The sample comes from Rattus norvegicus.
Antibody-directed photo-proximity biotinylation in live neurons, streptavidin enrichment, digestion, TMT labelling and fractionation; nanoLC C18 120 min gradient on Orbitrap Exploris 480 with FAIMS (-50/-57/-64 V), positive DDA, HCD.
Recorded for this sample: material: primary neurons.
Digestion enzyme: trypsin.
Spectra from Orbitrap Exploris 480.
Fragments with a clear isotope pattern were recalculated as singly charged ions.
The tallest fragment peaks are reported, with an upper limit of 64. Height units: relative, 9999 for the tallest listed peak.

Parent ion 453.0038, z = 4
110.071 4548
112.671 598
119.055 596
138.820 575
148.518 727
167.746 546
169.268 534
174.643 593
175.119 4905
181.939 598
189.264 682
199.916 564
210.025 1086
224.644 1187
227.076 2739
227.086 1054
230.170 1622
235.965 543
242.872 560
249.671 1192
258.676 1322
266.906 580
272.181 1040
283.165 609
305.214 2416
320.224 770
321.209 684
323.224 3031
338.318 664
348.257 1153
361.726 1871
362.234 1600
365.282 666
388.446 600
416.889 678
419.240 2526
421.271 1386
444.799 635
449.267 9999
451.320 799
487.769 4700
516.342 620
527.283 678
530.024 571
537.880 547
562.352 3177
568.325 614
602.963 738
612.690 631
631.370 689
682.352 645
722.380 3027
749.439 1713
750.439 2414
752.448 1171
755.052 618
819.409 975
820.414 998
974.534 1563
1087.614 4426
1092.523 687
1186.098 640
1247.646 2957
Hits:
1. [+304.2071]-GSIC[+57.0215]LHDK[+304.2071]DR	very high, 99%
PTMs: a TMTpro tag on the N-terminus, carbamidomethylation on C4 and a TMTpro tag on K8; Elemental formula: C64[13C]14H131N19[15N]4O23S; Share of listed intensity explained: 53%; Bond coverage: 8 of 9; Protein's organism: Rattus norvegicus; Observed mass: 1807.986 Da; Residues whose order the peaks leave open: K8-D9
Peak identities:
110.071 4548 "imm(H)"
112.671 598 "n/a"
119.055 596 "n/a"
138.820 575 "n/a"
148.518 727 "n/a"
167.746 546 "n/a"
169.268 534 "n/a"
174.643 593 "n/a"
175.119 4905 "y1"
181.939 598 "n/a"
189.264 682 "n/a"
199.916 564 "n/a"
210.025 1086 "n/a"
224.644 1187 "n/a"
227.076 2739 "n/a"
227.086 1054 "n/a"
230.170 1622 "n/a"
235.965 543 "n/a"
242.872 560 "n/a"
249.671 1192 "n/a"
258.676 1322 "n/a"
266.906 580 "n/a"
272.181 1040 "n/a"
283.165 609 "n/a"
305.214 2416 "whole tag"
320.224 770 "n/a"
321.209 684 "n/a"
323.224 3031 "n/a"
338.318 664 "n/a"
348.257 1153 "n/a"
361.726 1871 "y3^2+"
362.234 1600 "b1"
365.282 666 "n/a"
388.446 600 "n/a"
416.889 678 "n/a"
419.240 2526 "y4^2+"
421.271 1386 "a2"
444.799 635 "n/a"
449.267 9999 "b2"
451.320 799 "n/a"
487.769 4700 "y5^2+"
516.342 620 "n/a"
527.283 678 "n/a"
530.024 571 "n/a"
537.880 547 "n/a"
562.352 3177 "b3"
568.325 614 "n/a"
602.963 738 "n/a"
612.690 631 "n/a"
631.370 689 "n/a"
682.352 645 "n/a"
722.380 3027 "b4"
749.439 1713 "n/a"
750.439 2414 "n/a"
752.448 1171 "n/a"
755.052 618 "n/a"
819.409 975 "n/a"
820.414 998 "n/a"
974.534 1563 "y5"
1087.614 4426 "y6"
1092.523 687 "n/a"
1186.098 640 "n/a"
1247.646 2957 "y7"